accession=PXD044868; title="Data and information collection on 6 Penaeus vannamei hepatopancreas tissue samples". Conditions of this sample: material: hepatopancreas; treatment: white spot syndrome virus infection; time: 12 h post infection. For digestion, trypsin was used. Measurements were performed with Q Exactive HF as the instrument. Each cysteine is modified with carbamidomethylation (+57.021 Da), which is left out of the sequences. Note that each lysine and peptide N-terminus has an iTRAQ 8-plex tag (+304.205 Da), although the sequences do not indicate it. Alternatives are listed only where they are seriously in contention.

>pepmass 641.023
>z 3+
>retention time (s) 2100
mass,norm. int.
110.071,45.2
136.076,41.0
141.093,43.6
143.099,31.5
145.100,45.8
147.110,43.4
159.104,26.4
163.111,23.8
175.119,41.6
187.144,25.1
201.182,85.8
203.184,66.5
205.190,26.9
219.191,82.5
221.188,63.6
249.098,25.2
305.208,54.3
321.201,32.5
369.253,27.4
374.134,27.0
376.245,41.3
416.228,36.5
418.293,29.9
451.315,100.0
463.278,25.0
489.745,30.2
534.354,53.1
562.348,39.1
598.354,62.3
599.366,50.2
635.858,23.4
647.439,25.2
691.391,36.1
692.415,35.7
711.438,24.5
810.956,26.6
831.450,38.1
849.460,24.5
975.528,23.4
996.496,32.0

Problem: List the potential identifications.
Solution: ASVEGTM[Oxidation]ITLM[Oxidation]K (0.99)

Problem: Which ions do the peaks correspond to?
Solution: {"376.245": "b1", "451.315": "y1", "463.278": "b2", "534.354": "a3", "562.348": "b3", "598.354": "y2", "647.439": "y3-CH4SO", "691.391": "b4", "711.438": "y3", "831.450": "b6-H2O", "849.460": "b6", "996.496": "b7"}

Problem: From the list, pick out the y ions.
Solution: y1, y2 and y3.

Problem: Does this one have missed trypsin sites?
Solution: No.

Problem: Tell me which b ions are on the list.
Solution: b1, b2, b3, b4, b6 and b7.